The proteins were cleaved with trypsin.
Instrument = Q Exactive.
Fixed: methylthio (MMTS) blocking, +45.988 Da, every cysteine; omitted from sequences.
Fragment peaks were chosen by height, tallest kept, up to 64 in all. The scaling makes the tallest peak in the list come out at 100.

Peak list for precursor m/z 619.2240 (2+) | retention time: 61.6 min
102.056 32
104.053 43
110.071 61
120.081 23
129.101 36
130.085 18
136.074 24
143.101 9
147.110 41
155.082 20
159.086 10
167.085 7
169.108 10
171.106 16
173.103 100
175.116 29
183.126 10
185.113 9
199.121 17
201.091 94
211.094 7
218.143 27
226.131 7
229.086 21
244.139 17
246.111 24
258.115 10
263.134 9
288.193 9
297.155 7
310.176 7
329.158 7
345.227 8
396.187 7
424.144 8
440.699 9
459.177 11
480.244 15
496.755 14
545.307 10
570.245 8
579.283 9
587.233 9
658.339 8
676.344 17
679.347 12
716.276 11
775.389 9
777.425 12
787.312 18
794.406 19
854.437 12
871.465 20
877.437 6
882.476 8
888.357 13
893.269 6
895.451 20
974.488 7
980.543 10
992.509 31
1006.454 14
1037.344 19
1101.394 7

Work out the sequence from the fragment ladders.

Neutral mass 1236.433 Da (precursor m/z 619.2240, 2+).

y series from the C-terminal end, starting value H2O + H+ (19.018):
y2 310.176: +291.158 = a gap that fits K + Y (order open)
y3 459.177: +149.001 = C(+45.99)
y4 587.233: +128.056 = Q
y5 716.276: +129.043 = E
y6 787.312: +71.036 = A
y7 888.357: +101.045 = T
y8 1037.344: +148.987 = C(+45.99)
Taking the last y ion from MH+ leaves 200.10 = a gap that fits A + E, or L/I + S, or T + V (order open)

Together the steps give [gap 200.10]CTAEQC[gap 291.158], with each open stretch written as its mass.

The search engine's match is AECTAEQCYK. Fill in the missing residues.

200.10 = AE (calculated 200.080)
291.158 = YK (calculated 291.158)
The whole peptide comes to 1236.428 Da, against 1236.433 measured.

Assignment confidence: firm, 99%
Labelled peaks: 310.18 -> y_2 | 459.18 -> y_3 | 587.23 -> y_4 | 716.28 -> y_5 | 787.31 -> y_6 | 888.36 -> y_7 | 1037.34 -> y_8 | 201.09 -> b_2 | 129.10 -> y_1-18 | 130.09 -> y_1-17 | 102.06 -> immonium E | 136.07 -> immonium Y